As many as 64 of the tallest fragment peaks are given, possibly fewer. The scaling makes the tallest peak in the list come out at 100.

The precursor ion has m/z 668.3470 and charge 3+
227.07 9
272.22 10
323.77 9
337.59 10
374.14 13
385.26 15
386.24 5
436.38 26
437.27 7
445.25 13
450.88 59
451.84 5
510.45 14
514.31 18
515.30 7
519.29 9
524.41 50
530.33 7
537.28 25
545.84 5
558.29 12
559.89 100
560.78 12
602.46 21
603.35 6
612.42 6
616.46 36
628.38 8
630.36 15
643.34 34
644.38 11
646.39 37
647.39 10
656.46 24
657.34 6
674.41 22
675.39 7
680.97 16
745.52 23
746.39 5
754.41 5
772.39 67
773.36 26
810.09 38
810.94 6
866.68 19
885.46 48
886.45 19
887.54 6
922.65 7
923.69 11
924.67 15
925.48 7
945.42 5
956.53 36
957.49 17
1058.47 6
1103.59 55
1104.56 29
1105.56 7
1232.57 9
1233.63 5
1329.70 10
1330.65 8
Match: (+304.21)-MTHPEFAIEEELPR
Chance of being right: 0.99
Alternatives: none in contention
Modified residues: a TMTpro tag on the N-terminus
Calculated monoisotopic mass: 2002.0155 Da
Intensity explained: 79%
Backbone bonds with an ion: 12 of 13
From protein: Plasma membrane calcium-transporting ATPase 4 (ATP2B4, P23634)
Taxon: Homo sapiens
Measured neutral mass: 2002.019 Da
Order not shown by the fragments: P13-R14
Fragment matches:
272.22: y2 +PR
385.26: y3 +L
514.31: y4 +E
643.34: y5 +E
772.39: y6 +E
885.46: y7 +I
956.53: y8 +A
1103.59: y9 +F
1232.57: y10 +E
1329.70: y11 +P
436.38: b1 +(+304.21)-M
537.28: b2 +T
674.41: b3 +H
337.59: b3²⁺
450.88: b5²⁺ +PE
524.41: b6²⁺ +F
559.89: b7²⁺ +A
616.46: b8²⁺ +I
680.97: b9²⁺ +E
745.52: b10²⁺ +E
810.09: b11²⁺ +E
866.68: b12²⁺ +L
754.41: y6-H2O
519.29: b2-H2O
646.39: a3
656.46: y11-H2O²⁺ or b3-H2O
437.27: b1 13C
515.30: y4 13C
644.38: y5 13C
675.39: b3 13C
773.36: y6 13C
886.45: y7 13C
957.49: y8 13C
1104.56: y9 13C
1233.63: y10 13C
1330.65: y11 13C

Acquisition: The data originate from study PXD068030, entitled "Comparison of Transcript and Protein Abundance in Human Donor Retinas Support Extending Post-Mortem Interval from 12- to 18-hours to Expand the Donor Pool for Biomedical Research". The sample was obtained from Homo sapiens. Experimental condition: material: retina (macular punch inferior to fovea); mixed in multiplex: post-mortem interval 12 h and 18 h, 7 donors; fraction: high pH fraction 20% acetonitrile. The peptides result from digestion with trypsin. Note that the data were acquired on Orbitrap Eclipse with CID fragmentation. Fragment masses are of low resolution, good to about 0.5 m/z.